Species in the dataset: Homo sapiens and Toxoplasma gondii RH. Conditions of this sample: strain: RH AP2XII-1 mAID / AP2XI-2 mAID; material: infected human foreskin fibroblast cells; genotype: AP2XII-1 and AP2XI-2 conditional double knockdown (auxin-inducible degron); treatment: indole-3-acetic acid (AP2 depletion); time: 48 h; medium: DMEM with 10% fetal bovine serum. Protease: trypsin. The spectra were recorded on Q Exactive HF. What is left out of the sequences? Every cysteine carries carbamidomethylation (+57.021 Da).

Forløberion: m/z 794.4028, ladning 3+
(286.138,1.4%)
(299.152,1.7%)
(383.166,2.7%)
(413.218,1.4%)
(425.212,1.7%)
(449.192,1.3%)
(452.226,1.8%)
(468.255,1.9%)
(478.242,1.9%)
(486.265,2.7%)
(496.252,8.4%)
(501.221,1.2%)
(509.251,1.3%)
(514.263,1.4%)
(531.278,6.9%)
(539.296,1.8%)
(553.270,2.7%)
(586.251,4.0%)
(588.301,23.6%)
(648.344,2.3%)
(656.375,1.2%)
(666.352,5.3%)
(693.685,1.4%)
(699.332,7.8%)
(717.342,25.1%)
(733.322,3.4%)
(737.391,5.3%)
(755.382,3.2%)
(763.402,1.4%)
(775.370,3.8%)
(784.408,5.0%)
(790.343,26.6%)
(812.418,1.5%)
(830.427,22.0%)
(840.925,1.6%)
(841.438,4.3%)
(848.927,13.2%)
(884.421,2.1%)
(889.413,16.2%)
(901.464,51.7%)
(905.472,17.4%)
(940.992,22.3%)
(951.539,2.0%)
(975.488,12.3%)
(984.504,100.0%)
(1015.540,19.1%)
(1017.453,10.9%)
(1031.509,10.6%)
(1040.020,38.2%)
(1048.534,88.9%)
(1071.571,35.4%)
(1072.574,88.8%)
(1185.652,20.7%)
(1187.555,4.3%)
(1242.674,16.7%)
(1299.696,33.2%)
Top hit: DGIQSAIRPQQGLQVGFHNCR
Assignment confidence: secure
Modified residues: only the fixed ones
Chemical formula: C100H161N35O31S
Theoretical neutral mass: 2380.1818 Da
Mass error: +2.0 ppm
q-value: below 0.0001
Residues whose order the peaks leave open: D1-I3, P9-Q11, G12-L13, N19-R21
Peak labels:
449.192  y3
586.251  y4
733.322  y5
790.343  y6
889.413  y7
1017.453  y8
1187.555  y10
848.927  y14^2
905.472  y15^2
940.992  y16^2
984.504  y17^2
1048.534  y18^2
286.138  b3
501.221  b5
841.438  b8
975.488  y17-18^2
1040.020  y18-17^2